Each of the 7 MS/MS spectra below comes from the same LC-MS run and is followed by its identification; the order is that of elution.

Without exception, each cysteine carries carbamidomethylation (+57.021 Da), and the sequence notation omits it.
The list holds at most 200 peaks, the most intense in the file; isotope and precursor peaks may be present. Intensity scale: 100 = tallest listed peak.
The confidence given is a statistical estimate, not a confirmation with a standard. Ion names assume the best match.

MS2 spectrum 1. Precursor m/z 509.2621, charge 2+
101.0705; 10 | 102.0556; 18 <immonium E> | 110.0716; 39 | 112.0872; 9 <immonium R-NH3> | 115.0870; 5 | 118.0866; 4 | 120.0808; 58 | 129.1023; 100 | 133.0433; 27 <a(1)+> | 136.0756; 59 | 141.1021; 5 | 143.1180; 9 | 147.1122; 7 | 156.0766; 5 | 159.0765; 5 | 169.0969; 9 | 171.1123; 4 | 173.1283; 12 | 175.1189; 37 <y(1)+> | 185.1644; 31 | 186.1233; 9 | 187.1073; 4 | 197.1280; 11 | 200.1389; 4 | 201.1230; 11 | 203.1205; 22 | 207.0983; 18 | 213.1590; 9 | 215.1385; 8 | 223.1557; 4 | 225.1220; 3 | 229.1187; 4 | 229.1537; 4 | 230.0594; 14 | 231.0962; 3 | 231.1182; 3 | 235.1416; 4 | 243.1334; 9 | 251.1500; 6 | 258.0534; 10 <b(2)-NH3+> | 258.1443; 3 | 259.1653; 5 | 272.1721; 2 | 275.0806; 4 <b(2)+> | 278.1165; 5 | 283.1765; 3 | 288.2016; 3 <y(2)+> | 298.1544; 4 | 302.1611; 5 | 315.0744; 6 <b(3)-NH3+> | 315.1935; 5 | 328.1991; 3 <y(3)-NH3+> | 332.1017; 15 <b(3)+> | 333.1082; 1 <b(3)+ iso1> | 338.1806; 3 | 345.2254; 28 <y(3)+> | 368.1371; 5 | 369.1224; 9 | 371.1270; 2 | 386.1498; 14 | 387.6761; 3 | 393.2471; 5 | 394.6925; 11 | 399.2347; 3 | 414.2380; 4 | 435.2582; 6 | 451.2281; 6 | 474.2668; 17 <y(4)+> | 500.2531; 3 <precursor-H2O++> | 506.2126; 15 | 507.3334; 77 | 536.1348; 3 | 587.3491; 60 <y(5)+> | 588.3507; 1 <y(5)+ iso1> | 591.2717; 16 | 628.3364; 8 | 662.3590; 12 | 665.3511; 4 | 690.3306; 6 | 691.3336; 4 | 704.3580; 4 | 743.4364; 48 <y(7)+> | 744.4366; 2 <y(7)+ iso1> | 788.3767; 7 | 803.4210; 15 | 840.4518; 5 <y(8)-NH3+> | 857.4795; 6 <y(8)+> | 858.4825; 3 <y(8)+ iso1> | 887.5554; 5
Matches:
#1 CNGVLEGIR (0.99)

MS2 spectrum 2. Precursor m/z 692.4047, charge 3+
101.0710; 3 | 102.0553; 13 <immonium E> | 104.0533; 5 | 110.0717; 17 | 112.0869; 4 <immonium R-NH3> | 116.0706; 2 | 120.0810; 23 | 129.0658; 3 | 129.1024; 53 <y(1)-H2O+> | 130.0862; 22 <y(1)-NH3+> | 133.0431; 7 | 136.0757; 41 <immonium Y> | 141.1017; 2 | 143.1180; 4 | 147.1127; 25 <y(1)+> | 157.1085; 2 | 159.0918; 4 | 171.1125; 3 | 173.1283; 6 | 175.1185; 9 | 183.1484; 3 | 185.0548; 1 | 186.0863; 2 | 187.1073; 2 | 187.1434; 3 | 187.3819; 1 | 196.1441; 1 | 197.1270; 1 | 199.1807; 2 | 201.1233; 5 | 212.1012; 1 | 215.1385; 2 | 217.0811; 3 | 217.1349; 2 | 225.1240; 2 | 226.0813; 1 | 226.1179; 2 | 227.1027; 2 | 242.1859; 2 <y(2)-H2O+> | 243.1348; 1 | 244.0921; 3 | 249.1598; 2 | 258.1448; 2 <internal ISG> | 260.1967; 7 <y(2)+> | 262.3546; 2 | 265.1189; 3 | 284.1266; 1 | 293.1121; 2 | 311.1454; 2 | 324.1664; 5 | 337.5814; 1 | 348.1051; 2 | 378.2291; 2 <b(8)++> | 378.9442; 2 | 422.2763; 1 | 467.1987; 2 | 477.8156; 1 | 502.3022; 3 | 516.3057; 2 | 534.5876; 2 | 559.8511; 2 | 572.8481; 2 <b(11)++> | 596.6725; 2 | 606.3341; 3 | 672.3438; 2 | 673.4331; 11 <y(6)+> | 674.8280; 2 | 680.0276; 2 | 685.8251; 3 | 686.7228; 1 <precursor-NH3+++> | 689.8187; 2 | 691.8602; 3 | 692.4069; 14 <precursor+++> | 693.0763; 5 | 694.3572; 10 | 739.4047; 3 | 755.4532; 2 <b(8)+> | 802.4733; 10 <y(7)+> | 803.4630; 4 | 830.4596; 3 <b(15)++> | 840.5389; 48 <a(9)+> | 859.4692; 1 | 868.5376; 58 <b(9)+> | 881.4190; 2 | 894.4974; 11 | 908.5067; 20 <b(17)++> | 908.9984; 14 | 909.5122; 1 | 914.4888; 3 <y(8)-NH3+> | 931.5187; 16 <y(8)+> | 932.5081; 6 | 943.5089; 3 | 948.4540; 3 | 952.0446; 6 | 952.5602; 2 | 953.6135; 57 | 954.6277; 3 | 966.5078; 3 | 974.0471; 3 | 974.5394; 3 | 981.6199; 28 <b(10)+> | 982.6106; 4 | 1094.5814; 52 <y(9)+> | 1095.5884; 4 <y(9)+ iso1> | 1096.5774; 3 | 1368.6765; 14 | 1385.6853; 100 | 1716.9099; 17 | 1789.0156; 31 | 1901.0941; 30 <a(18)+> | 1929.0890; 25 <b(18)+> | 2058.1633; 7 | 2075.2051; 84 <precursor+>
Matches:
#1 GGVKRISGLIYEETRGVLK (0.99)

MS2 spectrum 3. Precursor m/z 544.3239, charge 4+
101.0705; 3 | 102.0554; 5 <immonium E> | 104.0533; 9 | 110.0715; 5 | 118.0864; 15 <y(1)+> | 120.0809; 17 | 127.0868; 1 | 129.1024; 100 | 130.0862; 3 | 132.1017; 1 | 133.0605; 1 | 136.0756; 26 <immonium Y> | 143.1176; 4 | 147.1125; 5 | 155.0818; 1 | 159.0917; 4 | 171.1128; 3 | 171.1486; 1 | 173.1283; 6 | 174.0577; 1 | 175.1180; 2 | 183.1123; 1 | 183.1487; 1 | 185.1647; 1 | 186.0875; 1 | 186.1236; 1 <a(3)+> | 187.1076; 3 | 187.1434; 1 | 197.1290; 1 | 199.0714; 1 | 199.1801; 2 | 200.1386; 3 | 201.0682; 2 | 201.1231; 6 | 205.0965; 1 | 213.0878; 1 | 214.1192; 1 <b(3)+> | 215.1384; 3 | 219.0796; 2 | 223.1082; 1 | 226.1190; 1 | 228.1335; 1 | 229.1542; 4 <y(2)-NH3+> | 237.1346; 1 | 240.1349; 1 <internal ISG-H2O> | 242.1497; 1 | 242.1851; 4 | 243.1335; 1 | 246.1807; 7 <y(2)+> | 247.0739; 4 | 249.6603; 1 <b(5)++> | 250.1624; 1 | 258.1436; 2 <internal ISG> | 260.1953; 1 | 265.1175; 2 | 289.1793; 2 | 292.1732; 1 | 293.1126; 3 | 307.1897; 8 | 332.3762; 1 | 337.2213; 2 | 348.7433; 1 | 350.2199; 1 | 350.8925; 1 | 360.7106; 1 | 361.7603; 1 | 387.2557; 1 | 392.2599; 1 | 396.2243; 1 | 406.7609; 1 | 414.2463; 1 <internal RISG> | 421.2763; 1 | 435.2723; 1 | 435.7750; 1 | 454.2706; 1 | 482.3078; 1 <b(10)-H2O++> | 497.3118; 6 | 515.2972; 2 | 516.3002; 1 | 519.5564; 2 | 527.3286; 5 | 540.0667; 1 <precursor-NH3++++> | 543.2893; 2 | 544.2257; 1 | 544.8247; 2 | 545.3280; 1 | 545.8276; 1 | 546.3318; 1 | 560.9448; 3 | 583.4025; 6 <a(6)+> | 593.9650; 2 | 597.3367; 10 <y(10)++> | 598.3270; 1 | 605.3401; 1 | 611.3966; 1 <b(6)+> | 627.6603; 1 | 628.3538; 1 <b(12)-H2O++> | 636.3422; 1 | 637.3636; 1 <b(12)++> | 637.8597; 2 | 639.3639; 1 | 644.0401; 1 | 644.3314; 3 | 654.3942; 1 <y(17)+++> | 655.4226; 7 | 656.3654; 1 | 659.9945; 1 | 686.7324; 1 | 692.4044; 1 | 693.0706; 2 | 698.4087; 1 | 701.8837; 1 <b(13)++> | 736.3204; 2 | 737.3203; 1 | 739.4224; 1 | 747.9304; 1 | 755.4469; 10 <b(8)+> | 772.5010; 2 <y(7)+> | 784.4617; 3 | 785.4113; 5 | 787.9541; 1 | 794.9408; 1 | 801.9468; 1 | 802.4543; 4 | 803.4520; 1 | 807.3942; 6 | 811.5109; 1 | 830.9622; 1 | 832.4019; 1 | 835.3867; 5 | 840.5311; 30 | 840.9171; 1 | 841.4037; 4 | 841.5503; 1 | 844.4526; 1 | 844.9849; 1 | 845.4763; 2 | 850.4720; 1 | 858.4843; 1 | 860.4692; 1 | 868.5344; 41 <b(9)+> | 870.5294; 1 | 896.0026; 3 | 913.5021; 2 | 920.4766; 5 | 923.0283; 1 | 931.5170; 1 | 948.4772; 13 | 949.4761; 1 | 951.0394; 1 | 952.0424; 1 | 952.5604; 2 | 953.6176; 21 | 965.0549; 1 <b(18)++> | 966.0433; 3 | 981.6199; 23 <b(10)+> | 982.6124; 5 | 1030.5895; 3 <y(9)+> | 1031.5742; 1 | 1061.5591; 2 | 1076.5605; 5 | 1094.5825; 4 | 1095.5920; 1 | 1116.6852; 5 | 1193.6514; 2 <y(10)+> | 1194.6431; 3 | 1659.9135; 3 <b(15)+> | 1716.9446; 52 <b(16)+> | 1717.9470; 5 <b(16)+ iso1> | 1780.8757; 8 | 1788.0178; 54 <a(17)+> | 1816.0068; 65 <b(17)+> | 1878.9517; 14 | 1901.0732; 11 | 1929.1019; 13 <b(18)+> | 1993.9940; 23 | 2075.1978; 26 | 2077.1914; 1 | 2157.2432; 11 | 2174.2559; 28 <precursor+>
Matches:
#1 GGVKRISGLIYEETRGVLKV (0.99)

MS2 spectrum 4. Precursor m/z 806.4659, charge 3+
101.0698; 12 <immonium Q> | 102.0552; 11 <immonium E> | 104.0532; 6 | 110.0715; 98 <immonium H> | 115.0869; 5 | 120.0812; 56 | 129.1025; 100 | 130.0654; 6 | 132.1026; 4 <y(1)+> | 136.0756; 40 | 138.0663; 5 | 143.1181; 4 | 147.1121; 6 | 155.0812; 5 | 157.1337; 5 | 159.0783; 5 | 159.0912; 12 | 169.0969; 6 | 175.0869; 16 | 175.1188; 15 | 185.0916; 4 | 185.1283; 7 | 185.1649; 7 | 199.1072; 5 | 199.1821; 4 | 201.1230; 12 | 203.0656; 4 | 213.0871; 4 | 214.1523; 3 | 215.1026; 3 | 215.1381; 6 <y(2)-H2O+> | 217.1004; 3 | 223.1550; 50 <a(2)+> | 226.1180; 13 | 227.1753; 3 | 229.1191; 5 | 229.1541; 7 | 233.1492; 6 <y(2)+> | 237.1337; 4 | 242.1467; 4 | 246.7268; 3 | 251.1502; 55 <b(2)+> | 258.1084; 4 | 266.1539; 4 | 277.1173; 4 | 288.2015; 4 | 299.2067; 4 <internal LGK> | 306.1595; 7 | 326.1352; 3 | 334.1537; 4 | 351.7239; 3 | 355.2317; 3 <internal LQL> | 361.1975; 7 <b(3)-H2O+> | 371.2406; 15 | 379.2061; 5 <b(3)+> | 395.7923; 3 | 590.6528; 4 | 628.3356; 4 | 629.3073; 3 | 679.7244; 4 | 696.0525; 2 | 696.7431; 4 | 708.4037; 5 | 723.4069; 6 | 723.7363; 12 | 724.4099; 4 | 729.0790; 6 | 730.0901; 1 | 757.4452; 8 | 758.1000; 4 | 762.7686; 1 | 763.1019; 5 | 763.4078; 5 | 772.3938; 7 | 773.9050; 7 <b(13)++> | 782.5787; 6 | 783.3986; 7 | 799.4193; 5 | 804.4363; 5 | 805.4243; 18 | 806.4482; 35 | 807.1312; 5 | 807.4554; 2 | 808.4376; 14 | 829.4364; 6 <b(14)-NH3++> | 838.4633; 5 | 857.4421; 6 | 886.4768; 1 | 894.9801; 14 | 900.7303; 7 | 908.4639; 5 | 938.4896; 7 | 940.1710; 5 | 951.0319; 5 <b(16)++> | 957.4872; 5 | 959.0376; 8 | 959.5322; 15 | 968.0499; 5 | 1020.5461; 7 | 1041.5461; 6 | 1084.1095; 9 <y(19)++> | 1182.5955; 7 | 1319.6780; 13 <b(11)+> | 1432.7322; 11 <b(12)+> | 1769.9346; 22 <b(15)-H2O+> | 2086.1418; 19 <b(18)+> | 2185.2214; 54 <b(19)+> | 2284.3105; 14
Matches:
#1 HLQLAIRNDEELNKLLGKVTI (0.90)

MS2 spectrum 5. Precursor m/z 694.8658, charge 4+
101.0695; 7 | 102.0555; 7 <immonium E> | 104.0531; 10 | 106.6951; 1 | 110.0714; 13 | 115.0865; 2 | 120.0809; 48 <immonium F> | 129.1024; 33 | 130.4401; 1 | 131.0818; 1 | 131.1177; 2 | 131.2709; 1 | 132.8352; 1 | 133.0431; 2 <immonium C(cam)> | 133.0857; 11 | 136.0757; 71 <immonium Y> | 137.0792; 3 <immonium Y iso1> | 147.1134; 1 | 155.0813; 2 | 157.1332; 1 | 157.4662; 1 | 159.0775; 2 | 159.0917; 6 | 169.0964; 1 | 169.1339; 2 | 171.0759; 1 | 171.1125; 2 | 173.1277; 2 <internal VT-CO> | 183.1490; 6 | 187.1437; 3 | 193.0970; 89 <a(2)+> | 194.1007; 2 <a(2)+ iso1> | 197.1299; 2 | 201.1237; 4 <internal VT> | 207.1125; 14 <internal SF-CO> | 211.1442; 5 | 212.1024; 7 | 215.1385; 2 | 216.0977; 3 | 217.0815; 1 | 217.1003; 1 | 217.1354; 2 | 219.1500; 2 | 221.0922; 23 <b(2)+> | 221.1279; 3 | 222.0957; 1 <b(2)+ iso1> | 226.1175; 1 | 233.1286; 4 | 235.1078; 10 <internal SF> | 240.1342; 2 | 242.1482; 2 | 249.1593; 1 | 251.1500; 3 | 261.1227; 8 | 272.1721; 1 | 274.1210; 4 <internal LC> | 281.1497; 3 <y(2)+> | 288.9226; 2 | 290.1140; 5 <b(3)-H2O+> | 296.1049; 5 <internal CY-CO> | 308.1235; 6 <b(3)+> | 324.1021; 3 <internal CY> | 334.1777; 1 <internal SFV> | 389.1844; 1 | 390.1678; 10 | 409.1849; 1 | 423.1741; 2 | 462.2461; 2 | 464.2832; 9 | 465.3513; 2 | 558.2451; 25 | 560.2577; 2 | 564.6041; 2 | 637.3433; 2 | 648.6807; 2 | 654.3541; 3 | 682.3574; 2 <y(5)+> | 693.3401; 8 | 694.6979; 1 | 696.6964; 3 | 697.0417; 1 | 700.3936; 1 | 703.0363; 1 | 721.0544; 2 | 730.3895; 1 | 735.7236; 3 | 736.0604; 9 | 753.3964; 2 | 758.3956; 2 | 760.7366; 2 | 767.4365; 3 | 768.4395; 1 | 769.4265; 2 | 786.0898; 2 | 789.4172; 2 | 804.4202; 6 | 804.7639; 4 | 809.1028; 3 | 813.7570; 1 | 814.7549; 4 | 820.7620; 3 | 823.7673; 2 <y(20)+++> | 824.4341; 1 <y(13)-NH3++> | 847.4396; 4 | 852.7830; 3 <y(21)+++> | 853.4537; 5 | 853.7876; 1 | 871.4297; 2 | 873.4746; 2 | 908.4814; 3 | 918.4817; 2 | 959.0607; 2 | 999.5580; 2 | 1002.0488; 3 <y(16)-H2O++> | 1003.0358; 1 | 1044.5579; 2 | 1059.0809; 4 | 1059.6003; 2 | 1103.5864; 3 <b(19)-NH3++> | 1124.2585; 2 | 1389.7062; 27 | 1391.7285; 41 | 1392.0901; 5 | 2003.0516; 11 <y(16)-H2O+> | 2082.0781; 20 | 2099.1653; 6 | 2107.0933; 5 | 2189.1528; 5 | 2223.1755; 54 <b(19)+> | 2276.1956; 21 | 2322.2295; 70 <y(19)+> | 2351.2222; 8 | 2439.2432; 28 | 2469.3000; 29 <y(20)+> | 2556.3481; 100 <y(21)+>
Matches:
#1 GYSFVTTAEREIVRDIKEKLCYV (0.90)

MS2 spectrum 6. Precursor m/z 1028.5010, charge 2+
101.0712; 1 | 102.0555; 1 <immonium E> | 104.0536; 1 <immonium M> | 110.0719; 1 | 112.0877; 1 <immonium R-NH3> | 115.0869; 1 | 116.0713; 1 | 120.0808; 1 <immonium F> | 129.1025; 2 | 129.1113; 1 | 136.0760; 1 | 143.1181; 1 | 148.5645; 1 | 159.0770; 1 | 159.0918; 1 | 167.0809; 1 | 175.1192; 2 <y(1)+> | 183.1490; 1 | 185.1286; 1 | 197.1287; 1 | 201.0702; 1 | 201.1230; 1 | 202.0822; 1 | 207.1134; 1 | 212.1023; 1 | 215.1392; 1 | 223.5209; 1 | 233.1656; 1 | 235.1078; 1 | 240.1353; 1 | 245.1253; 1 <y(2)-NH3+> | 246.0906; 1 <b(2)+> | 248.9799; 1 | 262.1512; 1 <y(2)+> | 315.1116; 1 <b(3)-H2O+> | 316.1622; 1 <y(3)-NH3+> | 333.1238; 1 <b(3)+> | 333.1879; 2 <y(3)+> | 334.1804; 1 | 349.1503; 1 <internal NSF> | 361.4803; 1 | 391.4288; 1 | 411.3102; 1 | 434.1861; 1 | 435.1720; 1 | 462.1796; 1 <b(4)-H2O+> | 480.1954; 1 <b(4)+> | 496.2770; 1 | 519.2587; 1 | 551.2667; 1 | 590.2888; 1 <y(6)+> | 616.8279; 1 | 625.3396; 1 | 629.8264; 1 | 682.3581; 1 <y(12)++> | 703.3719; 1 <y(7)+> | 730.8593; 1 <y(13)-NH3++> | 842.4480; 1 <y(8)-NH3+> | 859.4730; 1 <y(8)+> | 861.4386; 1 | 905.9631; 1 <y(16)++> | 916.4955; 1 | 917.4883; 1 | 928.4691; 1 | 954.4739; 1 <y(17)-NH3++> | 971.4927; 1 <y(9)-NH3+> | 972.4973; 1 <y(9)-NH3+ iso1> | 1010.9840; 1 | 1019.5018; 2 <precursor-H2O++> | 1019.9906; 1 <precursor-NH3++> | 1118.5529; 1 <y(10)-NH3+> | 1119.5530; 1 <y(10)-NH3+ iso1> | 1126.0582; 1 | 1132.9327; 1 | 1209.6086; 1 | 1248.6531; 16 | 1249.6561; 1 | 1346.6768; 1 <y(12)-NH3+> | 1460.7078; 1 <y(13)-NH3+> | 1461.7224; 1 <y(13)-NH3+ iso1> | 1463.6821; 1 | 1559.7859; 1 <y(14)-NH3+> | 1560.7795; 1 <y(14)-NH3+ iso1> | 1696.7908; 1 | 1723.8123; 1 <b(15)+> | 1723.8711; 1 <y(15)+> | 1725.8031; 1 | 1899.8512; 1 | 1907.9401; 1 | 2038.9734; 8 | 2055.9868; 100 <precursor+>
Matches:
#1 MNSFVNDIFERIAGEASR (0.90)

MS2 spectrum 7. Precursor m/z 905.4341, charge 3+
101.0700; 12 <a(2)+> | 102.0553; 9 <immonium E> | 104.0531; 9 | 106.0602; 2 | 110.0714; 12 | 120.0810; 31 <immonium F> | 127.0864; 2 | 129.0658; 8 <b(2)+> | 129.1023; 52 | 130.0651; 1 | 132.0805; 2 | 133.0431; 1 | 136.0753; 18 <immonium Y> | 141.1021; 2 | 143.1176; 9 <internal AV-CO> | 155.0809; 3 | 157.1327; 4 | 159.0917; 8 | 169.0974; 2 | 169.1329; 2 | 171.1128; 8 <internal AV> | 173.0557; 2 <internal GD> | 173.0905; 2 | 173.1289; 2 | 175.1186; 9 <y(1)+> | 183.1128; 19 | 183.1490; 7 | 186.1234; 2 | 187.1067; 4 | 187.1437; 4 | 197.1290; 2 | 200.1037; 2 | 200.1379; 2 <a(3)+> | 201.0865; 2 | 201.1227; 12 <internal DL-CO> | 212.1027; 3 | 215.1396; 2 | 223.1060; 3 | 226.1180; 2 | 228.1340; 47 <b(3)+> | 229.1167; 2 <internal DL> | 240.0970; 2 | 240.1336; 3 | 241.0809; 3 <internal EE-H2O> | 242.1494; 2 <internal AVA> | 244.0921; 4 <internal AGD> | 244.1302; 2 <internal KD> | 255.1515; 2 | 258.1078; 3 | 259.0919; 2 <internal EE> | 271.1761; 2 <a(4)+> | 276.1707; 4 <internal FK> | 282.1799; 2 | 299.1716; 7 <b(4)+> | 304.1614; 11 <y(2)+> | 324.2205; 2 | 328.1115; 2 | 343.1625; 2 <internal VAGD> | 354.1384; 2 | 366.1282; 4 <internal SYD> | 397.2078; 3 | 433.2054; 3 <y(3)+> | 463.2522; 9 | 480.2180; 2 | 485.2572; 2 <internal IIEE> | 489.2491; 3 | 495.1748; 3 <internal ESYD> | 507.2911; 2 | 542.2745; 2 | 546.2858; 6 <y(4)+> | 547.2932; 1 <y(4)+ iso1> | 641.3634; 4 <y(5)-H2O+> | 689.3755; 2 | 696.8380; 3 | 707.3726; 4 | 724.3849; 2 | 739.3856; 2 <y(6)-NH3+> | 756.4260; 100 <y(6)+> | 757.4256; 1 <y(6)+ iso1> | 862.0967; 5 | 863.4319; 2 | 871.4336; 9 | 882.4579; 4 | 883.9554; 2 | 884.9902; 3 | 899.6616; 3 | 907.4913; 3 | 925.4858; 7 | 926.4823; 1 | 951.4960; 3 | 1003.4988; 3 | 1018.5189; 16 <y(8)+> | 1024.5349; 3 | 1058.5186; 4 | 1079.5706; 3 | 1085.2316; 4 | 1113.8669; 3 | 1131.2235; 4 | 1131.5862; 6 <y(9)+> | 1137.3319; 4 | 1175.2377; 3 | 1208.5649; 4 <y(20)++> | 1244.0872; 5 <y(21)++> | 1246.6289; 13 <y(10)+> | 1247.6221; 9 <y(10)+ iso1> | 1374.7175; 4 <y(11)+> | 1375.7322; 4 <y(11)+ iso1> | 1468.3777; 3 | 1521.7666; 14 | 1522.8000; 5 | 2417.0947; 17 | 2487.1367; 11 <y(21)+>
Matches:
#1 GAVAGDEESYDVFKDLFDPIIEER (0.99)

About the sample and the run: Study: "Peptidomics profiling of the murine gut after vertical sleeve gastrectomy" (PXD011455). The sample material stems from Mus musculus. The study asks whether raised plasma GLP-1 and PYY after bariatric surgery come from changes in gut hormone production. Peptides were profiled in stomach, intestinal regions and pancreas of mice after vertical sleeve gastrectomy or sham surgery. Tissue homogenised in 6M guanidine HCl, proteins precipitated with 80% acetonitrile, HLB micro-elution SPE, reduction and alkylation; nano and normal flow LC-MS/MS on Ultimate 3000 with Q Exactive Plus, data-dependent acquisition, intact peptide search. Conditions of this sample: extract: 80% acetonitrile supernatant, HLB solid phase extraction, reduced and alkylated peptides. These are peptides measured without any protease digest.